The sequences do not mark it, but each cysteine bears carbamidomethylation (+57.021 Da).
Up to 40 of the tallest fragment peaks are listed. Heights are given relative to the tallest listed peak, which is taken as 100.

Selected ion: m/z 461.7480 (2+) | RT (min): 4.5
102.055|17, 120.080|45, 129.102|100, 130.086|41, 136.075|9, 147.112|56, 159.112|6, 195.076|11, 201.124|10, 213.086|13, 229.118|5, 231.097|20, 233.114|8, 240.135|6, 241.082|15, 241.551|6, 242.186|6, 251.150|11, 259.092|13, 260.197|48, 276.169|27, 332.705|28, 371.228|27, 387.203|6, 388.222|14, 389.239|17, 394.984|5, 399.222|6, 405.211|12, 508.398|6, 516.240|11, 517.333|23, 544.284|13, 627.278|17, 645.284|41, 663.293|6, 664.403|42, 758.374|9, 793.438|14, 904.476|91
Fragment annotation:
a1: 102.06
immonium F: 120.08
y1-H2O: 129.10
y1-NH3: 130.09
y1: 147.11
a2: 231.10
b2-H2O: 241.08
y2-H2O: 242.19
b2: 259.09
y2: 260.20
int. FK: 276.17
y5^2: 332.71
y3-H2O: 371.23
int. EFK-H2O: 387.20
y6-H2O^2: 388.22
y3: 389.24
int. EFK: 405.21
b4-H2O: 516.24
y4: 517.33
b5-H2O: 645.28
b5: 663.29
y5: 664.40
b6-H2O: 758.37
y6: 793.44
Top hit: EEFKELK
Certainty: 99%
Could also be: none found
Mods: none
Chemical formula: C42H67N9O14
Precursor mass error: +0.8 ppm
Intensity explained: 74%
Cleavages seen: 6 of 6
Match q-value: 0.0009

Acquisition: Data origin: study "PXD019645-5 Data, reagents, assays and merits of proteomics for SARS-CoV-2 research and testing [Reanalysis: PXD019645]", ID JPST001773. For digestion, trypsin was used. MS used: Orbitrap Fusion Lumos.